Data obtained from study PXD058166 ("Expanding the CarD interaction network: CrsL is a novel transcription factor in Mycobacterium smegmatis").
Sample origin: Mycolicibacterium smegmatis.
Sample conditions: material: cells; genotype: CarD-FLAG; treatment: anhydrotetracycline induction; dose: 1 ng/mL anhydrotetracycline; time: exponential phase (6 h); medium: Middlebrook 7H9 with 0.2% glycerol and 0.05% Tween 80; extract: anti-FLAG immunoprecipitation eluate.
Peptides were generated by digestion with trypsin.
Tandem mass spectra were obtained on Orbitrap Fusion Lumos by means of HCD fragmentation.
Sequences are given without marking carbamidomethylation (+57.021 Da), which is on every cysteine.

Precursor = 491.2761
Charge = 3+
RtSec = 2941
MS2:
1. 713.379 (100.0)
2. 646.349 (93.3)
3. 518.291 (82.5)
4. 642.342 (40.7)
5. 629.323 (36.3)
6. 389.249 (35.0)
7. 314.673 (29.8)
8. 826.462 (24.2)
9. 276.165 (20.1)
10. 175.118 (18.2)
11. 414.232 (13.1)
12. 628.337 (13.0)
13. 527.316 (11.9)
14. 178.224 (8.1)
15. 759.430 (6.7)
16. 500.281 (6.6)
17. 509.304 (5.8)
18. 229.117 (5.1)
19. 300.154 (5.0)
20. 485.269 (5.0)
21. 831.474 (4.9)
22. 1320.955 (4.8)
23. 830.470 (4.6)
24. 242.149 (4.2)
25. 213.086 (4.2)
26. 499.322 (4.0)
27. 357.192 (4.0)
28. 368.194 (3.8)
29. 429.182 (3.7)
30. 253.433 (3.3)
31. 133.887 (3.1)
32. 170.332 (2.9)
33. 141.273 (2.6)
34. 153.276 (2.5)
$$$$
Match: KGEVLDALQELTR (confidence 0.99)
Chemical formula: C63H110N18O22; Error: +1.5 ppm; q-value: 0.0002; Protein: R3H domain-containing protein (MSMEG_6941, A0R7J6); Location: 84-96; Precursor neutral mass: 1470.806 Da
Peak annotations: 175.12: y1 | 229.12: internal-EV | 242.15: internal-LQ | 276.17: y2 | 300.15: internal-LDA | 314.67: y5-H2O++ | 357.19: b7++ | 389.25: y3 | 414.23: b4 | 485.27: prec-H2O+++ | 499.32: a5 | 500.28: y4-H2O | 509.30: b5-H2O | 518.29: y4 | 527.32: b5 | 628.34: y5-H2O | 629.32: y5-NH3 | 642.34: b6 | 646.35: y5 | 713.38: b7 | 759.43: y6 | 826.46: b8 | 830.47: y7